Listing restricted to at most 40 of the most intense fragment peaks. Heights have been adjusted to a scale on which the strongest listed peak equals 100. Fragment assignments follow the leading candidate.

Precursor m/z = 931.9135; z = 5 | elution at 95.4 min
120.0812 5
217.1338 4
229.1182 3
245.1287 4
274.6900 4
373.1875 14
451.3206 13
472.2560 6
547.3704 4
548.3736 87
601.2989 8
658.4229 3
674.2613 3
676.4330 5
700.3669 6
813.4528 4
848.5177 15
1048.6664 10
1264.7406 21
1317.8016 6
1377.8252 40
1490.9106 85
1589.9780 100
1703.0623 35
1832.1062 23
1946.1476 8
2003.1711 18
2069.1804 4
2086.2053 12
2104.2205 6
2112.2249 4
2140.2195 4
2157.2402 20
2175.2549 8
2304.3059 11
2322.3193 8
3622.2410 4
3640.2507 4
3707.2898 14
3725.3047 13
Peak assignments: {"y1 +K(+304.21)": 451.3206, "y2 +P": 548.3736, "y2²⁺": 274.6900, "y3 +Q": 676.4330, "y5 +TA": 848.5177, "b4": 1048.6664, "b6 +SE": 1264.7406, "b7 +I": 1377.8252, "b8 +L": 1490.9106, "b9 +V": 1589.9780, "b10 +I": 1703.0623, "b11 +E": 1832.1062, "b12 +N": 1946.1476, "b13 +G": 2003.1711, "b14 +T": 2104.2205, "b15 +A": 2175.2549, "b16 +F": 2322.3193, "y3-H2O": 658.4229, "b14-H2O": 2086.2053, "b15-H2O": 2157.2402, "b16-H2O": 2304.3059, "FP-CO internal": 217.1338, "VE internal": 229.1182, "FP internal": 245.1287, "PFQ internal": 373.1875, "PFQV internal": 472.2560, "PFQVE internal": 601.2989, "PFQVEV internal": 700.3669, "imm(F)": 120.0812}
Putative IDs:
1. (+304.21)-VK(+304.21)PDSEILVIENGTAFPFQVEVLDESDNITAQPK(+304.21)	0.90
Calculated monoisotopic mass: 4654.5203 Da; Precursor mass error: +2.3 ppm; Explained intensity: 90%; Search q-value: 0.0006

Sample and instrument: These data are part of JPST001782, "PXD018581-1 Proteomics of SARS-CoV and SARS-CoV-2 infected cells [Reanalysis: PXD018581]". Samples were multiplexed with TMT labelling, so each run holds several conditions. H1299 cells infected with SARS-CoV or SARS-CoV-2 or uninfected; TMT-labelled proteome and phosphopeptide-enriched samples analysed on a Q Exactive HF-X; reanalysed with MaxQuant. Sample details: organism: Homo sapiens; strain: H1299; material: cells. Peptides were generated by digestion with trypsin. These spectra were measured on Q Exactive HF-X.